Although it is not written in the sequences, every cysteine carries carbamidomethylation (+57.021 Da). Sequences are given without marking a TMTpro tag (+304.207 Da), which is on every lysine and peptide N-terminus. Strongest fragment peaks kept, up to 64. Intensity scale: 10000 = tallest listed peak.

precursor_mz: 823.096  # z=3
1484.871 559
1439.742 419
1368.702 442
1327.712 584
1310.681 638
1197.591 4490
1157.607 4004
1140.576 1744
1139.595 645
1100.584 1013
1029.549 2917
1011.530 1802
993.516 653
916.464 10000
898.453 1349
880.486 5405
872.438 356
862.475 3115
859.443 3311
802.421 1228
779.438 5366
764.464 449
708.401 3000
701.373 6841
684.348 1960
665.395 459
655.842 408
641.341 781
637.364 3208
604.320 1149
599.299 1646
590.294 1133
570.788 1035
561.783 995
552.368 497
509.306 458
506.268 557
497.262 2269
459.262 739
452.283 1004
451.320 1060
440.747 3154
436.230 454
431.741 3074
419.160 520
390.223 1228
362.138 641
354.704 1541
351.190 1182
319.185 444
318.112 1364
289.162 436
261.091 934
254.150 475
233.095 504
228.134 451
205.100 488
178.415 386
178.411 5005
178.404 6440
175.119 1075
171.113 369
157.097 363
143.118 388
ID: FGQAATMEGIGAIGGTPPAFNR
Certainty: 99%
Modified residues: only the fixed ones; Monoisotopic mass: 2466.2650 Da; Share of listed intensity explained: 69%; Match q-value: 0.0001; Source protein: Non-POU domain-containing octamer-binding protein (NONO, Q15233); Protein positions: 435-456; Protein's organism: Homo sapiens; Neutral mass: 2466.266 Da
Annotation: 143.118 int. GI-CO | 171.113 int. GI | 175.119 y1+ | 205.100 int. TM-CO | 228.134 int. GIG | 233.095 int. TM | 261.091 int. ME | 289.162 y2+ | 318.112 int. MEG | 351.190 y6++ | 362.138 int. TME | 419.160 int. TMEG | 436.230 y3+ | 452.283 b1+ | 506.268 y10-H2O++ | 509.306 b2+ | 570.788 y12-NH3++ | 604.320 y5+ | 637.364 b3+ | 655.842 y14-NH3++ | 684.348 y6-NH3+ | 701.373 y6+ | 708.401 b4+ | 779.438 b5+ | 802.421 y7+ | 859.443 y8+ | 862.475 b6-H2O+ | 880.486 b6+ | 898.453 y9-H2O+ | 916.464 y9+ | 993.516 b7-H2O+ | 1011.530 b7+ | 1029.549 y10+ | 1100.584 y11+ | 1139.595 y12-H2O+ | 1140.576 b8+ | 1157.607 y12+ | 1197.591 b9+ | 1310.681 b10+ | 1327.712 y14+

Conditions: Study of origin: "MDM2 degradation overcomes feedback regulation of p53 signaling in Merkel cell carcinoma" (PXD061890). Derived from Homo sapiens. Peptides were produced with trypsin as the protease. Mass spectrometer: Orbitrap Fusion Lumos. Fragmentation method: HCD.